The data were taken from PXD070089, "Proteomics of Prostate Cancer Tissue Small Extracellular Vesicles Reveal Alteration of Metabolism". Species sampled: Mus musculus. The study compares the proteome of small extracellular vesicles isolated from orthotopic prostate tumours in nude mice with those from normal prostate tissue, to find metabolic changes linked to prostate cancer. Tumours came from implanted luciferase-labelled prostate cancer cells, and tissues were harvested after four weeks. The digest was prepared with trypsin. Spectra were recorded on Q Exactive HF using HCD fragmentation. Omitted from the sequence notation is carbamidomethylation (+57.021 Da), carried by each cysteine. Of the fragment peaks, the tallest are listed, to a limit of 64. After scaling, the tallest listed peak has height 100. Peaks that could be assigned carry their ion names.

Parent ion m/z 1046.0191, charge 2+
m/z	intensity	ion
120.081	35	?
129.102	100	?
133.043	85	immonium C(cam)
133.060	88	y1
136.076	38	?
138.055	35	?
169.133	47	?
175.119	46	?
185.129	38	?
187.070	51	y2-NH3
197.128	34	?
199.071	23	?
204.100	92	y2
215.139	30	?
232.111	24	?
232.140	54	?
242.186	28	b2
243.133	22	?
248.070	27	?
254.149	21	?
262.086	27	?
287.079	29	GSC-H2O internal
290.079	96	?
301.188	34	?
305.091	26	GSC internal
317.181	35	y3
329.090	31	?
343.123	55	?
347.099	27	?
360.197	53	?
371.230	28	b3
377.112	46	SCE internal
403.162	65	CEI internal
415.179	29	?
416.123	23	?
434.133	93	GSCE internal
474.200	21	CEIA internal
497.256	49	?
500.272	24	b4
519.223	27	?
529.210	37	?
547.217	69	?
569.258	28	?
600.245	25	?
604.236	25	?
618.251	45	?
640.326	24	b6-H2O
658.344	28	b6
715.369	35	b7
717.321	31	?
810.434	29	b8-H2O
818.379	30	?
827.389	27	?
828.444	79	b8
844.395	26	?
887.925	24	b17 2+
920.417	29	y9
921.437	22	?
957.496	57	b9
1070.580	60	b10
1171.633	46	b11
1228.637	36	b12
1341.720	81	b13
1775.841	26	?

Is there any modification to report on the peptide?
Nope.

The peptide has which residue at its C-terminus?
The residue is asparagine (N).

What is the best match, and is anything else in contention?
#1 IKEEGTGIELTGIGSCEIAN (confident, 99%)